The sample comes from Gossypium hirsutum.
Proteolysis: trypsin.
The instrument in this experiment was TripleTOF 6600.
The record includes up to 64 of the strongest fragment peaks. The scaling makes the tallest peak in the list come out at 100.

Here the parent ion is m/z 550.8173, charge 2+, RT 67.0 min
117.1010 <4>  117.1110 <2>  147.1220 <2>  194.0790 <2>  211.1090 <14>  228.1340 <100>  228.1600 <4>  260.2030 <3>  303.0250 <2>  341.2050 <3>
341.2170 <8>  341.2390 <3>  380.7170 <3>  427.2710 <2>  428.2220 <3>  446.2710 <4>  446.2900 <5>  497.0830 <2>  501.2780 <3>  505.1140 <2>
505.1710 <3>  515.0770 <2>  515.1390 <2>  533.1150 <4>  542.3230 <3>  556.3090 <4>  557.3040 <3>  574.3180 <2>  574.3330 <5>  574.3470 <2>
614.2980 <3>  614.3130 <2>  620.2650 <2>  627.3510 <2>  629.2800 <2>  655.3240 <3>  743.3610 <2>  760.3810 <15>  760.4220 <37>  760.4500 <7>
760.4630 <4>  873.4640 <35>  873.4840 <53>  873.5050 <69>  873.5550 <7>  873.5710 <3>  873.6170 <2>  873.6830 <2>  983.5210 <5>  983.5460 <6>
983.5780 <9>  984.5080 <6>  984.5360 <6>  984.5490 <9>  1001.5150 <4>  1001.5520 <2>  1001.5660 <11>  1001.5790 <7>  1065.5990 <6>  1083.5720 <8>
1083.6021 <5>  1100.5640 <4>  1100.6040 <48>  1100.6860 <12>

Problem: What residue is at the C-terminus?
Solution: The residue is lysine (K).

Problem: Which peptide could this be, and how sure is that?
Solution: VQIWQWLK 0.98

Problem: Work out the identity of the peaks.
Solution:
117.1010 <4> [unassigned]  117.1110 <2> [unassigned]  147.1220 <2> [unassigned]  194.0790 <2> [unassigned]  211.1090 <14> [b2-NH3]  228.1340 <100> [b2]  228.1600 <4> [unassigned]  260.2030 <3> [unassigned]  303.0250 <2> [unassigned]  341.2050 <3> [unassigned]
341.2170 <8> [b3]  341.2390 <3> [unassigned]  380.7170 <3> [y5++]  427.2710 <2> [unassigned]  428.2220 <3> [unassigned]  446.2710 <4> [y3]  446.2900 <5> [unassigned]  497.0830 <2> [unassigned]  501.2780 <3> [y7++]  505.1140 <2> [unassigned]
505.1710 <3> [unassigned]  515.0770 <2> [unassigned]  515.1390 <2> [unassigned]  533.1150 <4> [unassigned]  542.3230 <3> [unassigned]  556.3090 <4> [unassigned]  557.3040 <3> [y4-NH3]  574.3180 <2> [unassigned]  574.3330 <5> [y4]  574.3470 <2> [unassigned]
614.2980 <3> [unassigned]  614.3130 <2> [unassigned]  620.2650 <2> [unassigned]  627.3510 <2> [unassigned]  629.2800 <2> [unassigned]  655.3240 <3> [unassigned]  743.3610 <2> [unassigned]  760.3810 <15> [unassigned]  760.4220 <37> [y5]  760.4500 <7> [unassigned]
760.4630 <4> [unassigned]  873.4640 <35> [unassigned]  873.4840 <53> [unassigned]  873.5050 <69> [y6]  873.5550 <7> [unassigned]  873.5710 <3> [unassigned]  873.6170 <2> [unassigned]  873.6830 <2> [unassigned]  983.5210 <5> [unassigned]  983.5460 <6> [unassigned]
983.5780 <9> [unassigned]  984.5080 <6> [unassigned]  984.5360 <6> [y7-NH3]  984.5490 <9> [unassigned]  1001.5150 <4> [unassigned]  1001.5520 <2> [y7]  1001.5660 <11> [unassigned]  1001.5790 <7> [unassigned]  1065.5990 <6> [unassigned]  1083.5720 <8> [unassigned]
1083.6021 <5> [unassigned]  1100.5640 <4> [unassigned]  1100.6040 <48> [unassigned]  1100.6860 <12> [unassigned]

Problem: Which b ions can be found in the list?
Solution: b2 and b3.